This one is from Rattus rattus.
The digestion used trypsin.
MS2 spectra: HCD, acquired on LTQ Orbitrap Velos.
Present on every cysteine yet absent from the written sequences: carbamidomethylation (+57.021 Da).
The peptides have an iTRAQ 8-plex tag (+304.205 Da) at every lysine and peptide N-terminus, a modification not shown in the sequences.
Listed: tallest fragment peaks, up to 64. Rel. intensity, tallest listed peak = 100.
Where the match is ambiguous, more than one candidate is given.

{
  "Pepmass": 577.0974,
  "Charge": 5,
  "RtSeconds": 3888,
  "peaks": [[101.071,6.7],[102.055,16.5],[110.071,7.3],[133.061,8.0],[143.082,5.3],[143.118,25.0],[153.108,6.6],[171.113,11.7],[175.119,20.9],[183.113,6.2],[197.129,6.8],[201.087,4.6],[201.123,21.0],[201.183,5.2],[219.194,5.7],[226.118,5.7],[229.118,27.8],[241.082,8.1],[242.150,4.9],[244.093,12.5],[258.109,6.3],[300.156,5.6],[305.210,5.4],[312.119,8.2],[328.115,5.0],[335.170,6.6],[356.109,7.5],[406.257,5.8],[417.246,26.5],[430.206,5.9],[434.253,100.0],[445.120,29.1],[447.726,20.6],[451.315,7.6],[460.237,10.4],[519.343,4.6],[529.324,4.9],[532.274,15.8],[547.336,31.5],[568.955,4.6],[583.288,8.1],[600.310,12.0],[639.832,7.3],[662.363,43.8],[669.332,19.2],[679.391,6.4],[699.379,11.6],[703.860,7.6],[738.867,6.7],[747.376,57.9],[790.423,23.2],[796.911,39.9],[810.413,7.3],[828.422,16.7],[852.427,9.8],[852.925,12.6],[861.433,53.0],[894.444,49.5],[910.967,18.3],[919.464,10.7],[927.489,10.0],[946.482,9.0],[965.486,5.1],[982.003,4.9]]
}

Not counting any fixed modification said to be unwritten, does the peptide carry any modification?
No, there is none to report.

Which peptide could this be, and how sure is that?
1. EIDQEAAVEVSQLRDPQHDLER	0.99

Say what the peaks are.
y(1) = 175.12, y(3) = 417.25, y(4) = 532.27, y(5) = 669.33, y(5)^2 = 335.17, y(7) = 894.44, y(7)^2 = 447.73, y(9)^2 = 583.29, y(10)^2 = 639.83, y(11)^2 = 703.86, y(12)^2 = 747.38, y(13)^2 = 796.91, y(14)^2 = 861.43, y(15)^2 = 910.97, y(16)^2 = 946.48, y(17)^2 = 982.00, b(1) = 434.25, b(2) = 547.34, b(3) = 662.36, b(4) = 790.42, b(5) = 919.46, y(12)-NH3^2 = 738.87, y(14)-H2O^2 = 852.43, y(14)-NH3^2 = 852.93, b(2)-H2O = 529.32, a(1) = 406.26, a(2) = 519.34, internal AA = 143.08, internal AV-CO = 143.12, internal AV = 171.11, internal EA = 201.09, internal ID-CO = 201.12, internal PQ = 226.12, internal ID = 229.12, internal QL = 242.15, internal DQ = 244.09, internal QE = 258.11, internal AVE = 300.16, immonium Q = 101.07, immonium E = 102.06, immonium H = 110.07, whole tag = 305.21

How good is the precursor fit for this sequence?
Error in ppm: -0.5 (calculated m/z 577.0977).

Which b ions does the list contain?
b1, b2, b3, b4 and b5.